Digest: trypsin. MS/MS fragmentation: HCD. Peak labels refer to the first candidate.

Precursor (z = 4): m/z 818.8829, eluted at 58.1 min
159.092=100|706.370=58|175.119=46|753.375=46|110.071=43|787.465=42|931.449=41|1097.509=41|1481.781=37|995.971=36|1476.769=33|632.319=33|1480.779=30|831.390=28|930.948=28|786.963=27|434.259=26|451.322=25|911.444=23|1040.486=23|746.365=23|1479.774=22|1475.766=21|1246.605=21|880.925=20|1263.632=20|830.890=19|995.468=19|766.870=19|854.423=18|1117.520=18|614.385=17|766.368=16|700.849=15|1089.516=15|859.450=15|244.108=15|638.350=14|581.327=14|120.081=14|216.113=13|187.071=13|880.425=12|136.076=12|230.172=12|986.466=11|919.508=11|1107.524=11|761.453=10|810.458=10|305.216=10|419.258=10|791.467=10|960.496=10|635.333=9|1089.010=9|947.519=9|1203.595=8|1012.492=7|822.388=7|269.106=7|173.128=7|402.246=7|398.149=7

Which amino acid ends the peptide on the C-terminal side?
Arginine (R)

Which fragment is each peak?
mz,ion
175.119,y1 +R
1263.632,y10
632.319,y10++
700.849,y11++ +H
766.368,y12++ +M
830.890,y13++ +E
880.425,y14++ +V
930.948,y15++ +T
995.468,y16++ +E
434.259,b1 +[TMTpro]-E
581.327,b2 +F
638.350,b3 +G
753.375,b4 +D
854.423,b5 +T
911.444,b6 +G
1040.486,b7 +E
1097.509,b8 +G
1246.605,y10-NH3
986.466,y16-H2O++
1012.492,a7
187.071,internal-GE
216.113,internal-GW-CO
244.108,internal-GW
269.106,internal-MH
398.149,internal-EMH
110.071,imm(H)
120.081,imm(F)
136.076,imm(Y)
159.092,imm(W)
305.216,tag ion
766.870,y12++ iso1
831.390,y13++ iso1
880.925,y14++ iso1
931.449,y15++ iso1
995.971,y16++ iso1

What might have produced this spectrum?
[TMTpro]-EFGDTGEGWETVEMHPAYTEEELRR, 0.99